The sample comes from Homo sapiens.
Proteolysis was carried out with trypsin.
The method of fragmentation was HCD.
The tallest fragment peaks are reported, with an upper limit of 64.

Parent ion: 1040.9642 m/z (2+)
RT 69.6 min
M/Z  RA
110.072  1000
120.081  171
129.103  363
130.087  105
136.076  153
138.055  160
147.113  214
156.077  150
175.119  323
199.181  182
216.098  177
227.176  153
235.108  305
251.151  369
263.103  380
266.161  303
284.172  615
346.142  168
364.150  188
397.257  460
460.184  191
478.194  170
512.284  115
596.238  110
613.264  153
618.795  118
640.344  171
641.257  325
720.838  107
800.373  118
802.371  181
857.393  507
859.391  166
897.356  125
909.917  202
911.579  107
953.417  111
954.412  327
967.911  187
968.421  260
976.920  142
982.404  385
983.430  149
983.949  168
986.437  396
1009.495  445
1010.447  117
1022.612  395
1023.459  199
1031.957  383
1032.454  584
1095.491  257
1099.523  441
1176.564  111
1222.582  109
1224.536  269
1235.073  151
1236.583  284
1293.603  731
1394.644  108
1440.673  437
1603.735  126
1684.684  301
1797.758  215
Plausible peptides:
* DFTNYFGHLEGC[+57.0215]GADLHK (0.99)
Mods: carbamidomethylation on C12
Error: +1.4 ppm
Intensity explained: 79%
Backbone bonds with an ion: 15 of 17
Organism: Homo sapiens
Order not shown by the fragments: D1-F2, G13-A14
Peak labels: 110.072: H immonium; 1293.603: y12+; 284.172: y2+; 1032.454: precursor-NH3++; 857.393: y8+; 397.257: y3+; 1099.523: y10+; 1440.673: y13+; 986.437: y9+; 982.404: b8+; 1031.957: precursor-H2O++; 263.103: b2+; 251.151: internal-HL; 129.103: y1-H2O+; 954.412: a8+; 641.257: b5+; 235.108: a2+; 266.161: y2-H2O+; 1684.684: b15+; 1236.583: y11+; 1224.536: b10+; 968.421: y9-H2O+; 1095.491: b9+; 1797.758: b16+; 147.113: y1+; 909.917: y16++; 460.184: b4-H2O+; 364.150: b3+; 967.911: b17++; 802.371: y14++; 216.098: internal-TN; 640.344: y6+; 120.081: F immonium; 478.194: b4+; 346.142: b3-H2O+; 859.391: y15++; 136.076: Y immonium; 613.264: a5+; 1603.735: y14+; 618.795: y11++; 800.373: y7+; 512.284: y4+; 720.838: y13++; 130.087: y1-NH3+